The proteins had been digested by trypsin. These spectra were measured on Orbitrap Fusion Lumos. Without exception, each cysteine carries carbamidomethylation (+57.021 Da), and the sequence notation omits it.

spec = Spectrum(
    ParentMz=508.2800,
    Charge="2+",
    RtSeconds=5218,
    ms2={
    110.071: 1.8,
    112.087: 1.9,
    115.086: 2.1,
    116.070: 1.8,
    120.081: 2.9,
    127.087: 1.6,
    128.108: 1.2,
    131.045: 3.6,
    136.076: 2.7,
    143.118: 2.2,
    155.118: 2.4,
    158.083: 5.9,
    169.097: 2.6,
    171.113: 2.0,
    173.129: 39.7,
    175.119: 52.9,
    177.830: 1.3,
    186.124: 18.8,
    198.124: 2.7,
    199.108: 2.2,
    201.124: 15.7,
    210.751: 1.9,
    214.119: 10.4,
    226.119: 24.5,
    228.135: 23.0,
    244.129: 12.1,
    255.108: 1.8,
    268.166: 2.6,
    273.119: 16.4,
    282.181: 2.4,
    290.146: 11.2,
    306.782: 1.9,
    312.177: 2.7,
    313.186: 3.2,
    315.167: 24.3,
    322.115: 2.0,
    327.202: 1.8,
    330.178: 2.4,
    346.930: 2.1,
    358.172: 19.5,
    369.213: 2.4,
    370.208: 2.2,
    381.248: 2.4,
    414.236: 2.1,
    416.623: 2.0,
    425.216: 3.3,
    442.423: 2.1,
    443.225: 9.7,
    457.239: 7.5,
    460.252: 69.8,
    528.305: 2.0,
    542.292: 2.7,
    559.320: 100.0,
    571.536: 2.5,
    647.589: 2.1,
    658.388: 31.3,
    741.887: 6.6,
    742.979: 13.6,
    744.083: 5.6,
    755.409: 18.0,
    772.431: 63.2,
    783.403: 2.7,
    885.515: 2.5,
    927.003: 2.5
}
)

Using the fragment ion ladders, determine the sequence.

The precursor ion at m/z 508.2800 carries charge 2+, so its neutral mass is 1014.545 Da.

Here is the y series, read from the C-terminus and starting from water plus a proton (19.018):
y1 175.119: +156.101 = R
y2 290.146: +115.027 = D
y4 460.252: +170.106 = a gap (could be A + V, or G + L/I, in either order)
y5 559.320: +99.068 = V
y6 658.388: +99.068 = V
y7 772.431: +114.043 = N
y8 885.515: +113.084 = L/I
Difference between MH+ and the last y ion: 130.04 = S with the terminal +43.01

Start at 1.007 (a proton) and follow the b series from the N-terminus:
b1 131.045: +130.038 = S with the terminal +43.01
b2 244.129: +113.084 = L/I
b3 358.172: +114.043 = N
b4 457.239: +99.067 = V

From these steps alone: [Carbamyl]-SLNVV<170.106>DR. Leu and Ile weigh the same, so both are written L.

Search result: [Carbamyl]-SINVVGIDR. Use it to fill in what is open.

Gap 170.106 -> GI (170.106)
Whole peptide: calculated 1014.546 Da, measured 1014.545.

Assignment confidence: 90%
Explained peaks:
- 175.119: y1 +R
- 290.146: y2 +D
- 460.252: y4 +GI
- 559.320: y5 +V
- 658.388: y6 +V
- 772.431: y7 +N
- 885.515: y8 +I
- 131.045: b1 +[Carbamyl]-S
- 244.129: b2 +I
- 358.172: b3 +N
- 457.239: b4 +V
- 273.119: y2-17
- 443.225: y4-17
- 542.292: y5-17
- 755.409: y7-17
- 226.119: b2-18
- 330.178: a3
- 143.118: internal GI-28
- 171.113: internal GI
- 186.124: internal NV-28
- 214.119: internal NV
- 228.135: internal IN
- 313.186: internal NVV
- 327.202: internal INV
- 370.208: internal NVVG
- 112.087: R-17 immonium